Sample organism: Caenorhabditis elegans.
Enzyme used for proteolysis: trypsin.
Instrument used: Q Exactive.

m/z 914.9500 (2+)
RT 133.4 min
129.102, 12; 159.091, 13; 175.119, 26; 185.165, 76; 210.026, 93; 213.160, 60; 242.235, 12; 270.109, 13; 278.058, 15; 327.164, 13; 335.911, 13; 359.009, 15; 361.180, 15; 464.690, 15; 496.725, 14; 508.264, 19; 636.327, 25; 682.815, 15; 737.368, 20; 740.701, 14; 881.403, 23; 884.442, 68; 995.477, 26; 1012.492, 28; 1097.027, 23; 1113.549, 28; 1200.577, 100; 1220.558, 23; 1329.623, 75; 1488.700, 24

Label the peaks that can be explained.
175.12	y1 +R
508.26	y3 +WF
636.33	y4 +Q
737.37	y5 +T
884.44	y6 +F
1012.49	y7 +Q
1113.55	y8 +T
1200.58	y9 +S
1329.62	y10 +E
213.16	b2 +VL
995.48	y7-NH3
185.17	a2
159.09	W immonium

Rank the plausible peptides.
VLESAESTQFTQWFR
Conf.: near certain
Other candidates: none

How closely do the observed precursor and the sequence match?
The mass error is +3.4 ppm, as the calculated m/z is 914.9469.